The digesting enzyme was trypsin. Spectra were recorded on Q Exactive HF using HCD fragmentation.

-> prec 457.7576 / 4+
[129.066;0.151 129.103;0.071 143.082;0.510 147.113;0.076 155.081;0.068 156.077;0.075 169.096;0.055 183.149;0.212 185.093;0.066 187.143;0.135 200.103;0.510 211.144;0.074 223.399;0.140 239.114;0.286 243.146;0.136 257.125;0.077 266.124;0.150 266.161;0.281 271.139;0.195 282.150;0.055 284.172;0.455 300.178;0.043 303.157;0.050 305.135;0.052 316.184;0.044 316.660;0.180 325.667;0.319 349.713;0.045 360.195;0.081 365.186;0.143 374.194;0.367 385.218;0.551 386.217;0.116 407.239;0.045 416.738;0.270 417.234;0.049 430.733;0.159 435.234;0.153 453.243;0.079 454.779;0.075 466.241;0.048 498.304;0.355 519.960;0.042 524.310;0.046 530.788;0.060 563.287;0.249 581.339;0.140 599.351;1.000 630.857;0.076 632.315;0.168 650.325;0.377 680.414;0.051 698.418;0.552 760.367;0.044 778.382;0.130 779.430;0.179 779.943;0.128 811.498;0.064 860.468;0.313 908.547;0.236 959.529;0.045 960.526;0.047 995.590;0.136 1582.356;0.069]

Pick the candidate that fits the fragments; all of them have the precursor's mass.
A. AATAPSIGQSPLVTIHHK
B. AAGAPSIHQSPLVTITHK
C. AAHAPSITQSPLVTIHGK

B, i.e. AAGAPSIHQSPLVTITHK.

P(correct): 99%
Peaks accounted for: y1 +K 147.113, y2 +H 284.172, y3 +T 385.218, y4 +I 498.304, y5 +T 599.351, y5(2+) 300.178, y6 +V 698.418, y6(2+) 349.713, y7 +L 811.498, y8 +P 908.547, y8(2+) 454.779, y9 +S 995.590, y11(2+) +HQ 630.857, y14(2+) +PSI 779.430, y14(3+) 519.960, b2 +AA 143.082, b3 +G 200.103, b4 +A 271.139, y1-H2O 129.103, y2-H2O 266.161, y5-H2O 581.339, y6-H2O 680.414, a4 243.146, internal AG 129.066, internal AP 169.096, internal PL-CO 183.149, internal PS 185.093, internal PL 211.144, internal TH 239.114, internal HQ 266.124, internal TIT 316.184, internal PSIH 435.234, internal TITH 453.243, internal SIHQ 466.241, internal PSIHQS 650.325